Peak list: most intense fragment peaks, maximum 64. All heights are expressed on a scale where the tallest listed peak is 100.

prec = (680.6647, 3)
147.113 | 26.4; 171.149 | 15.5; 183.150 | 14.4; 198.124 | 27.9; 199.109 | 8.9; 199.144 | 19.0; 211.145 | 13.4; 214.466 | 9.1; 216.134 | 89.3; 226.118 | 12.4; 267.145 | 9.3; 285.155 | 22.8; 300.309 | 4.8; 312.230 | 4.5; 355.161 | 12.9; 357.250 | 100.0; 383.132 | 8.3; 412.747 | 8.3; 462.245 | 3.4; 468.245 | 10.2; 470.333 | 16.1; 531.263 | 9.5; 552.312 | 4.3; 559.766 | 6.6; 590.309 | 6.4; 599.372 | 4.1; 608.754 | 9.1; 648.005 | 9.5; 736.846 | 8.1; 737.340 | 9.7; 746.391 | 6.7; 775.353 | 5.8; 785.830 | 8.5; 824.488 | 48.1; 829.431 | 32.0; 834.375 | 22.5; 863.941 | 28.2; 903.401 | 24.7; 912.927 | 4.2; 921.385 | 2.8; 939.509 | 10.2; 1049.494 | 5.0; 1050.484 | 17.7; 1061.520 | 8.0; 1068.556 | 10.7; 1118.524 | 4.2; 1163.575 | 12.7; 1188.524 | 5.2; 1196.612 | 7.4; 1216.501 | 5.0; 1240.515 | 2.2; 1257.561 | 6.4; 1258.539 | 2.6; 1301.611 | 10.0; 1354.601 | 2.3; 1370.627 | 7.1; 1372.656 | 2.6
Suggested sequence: SKS[Phospho]PGLGHQEDPQEIPLK
Assignment confidence: 0.99
Elemental formula: C85H139N24O32P | Precursor mass error: -0.1 ppm | Matched intensity: 72% | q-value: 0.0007 | Source protein: Sal-like protein 3 (Sall3, Q62255) | Location: 930-947 | Protein's organism: Mus musculus | Residues whose order the peaks leave open: S1-K2, P4-H8, P12-Q13, P16-L17
Fragment annotation: y3 at 357.250 | b2 at 216.134 | y7 at 824.488 | y15²⁺ at 829.431 | y16-H3PO4²⁺ at 863.941 | b2-H2O at 198.124 | y1 at 147.113 | b3-H3PO4 at 285.155 | y4 at 470.333 | int(IP-CO) at 183.150 | int(IP) at 211.145 | int(PQE) at 355.161 | int(PQ) at 226.118 | y9 at 1068.556 | int(PQEI) at 468.245 | y8 at 939.509 | p-H3PO4³⁺ at 648.005 | b11²⁺ at 608.754 | b2-NH3 at 199.109 | b14²⁺ at 785.830 | y7²⁺ at 412.747 | b3 at 383.132 | b14-H3PO4²⁺ at 736.846 | y10 at 1196.612 | b8-H3PO4 at 746.391 | b11-H3PO4²⁺ at 559.766 | b11 at 1216.501 | b6-H3PO4 at 552.312 | b11-H3PO4 at 1118.524 | y16²⁺ at 912.927 | y5 at 599.372 | int(PGLGH) at 462.245

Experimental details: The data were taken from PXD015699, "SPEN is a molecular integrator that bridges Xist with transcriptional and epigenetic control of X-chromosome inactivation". Taxonomy: Mus musculus. Sample details: material: nuclear extract; extract: GFP-trap immunoprecipitate. The peptides come from proteins digested with trypsin. Which instrument and fragmentation? Q Exactive HF-X and HCD.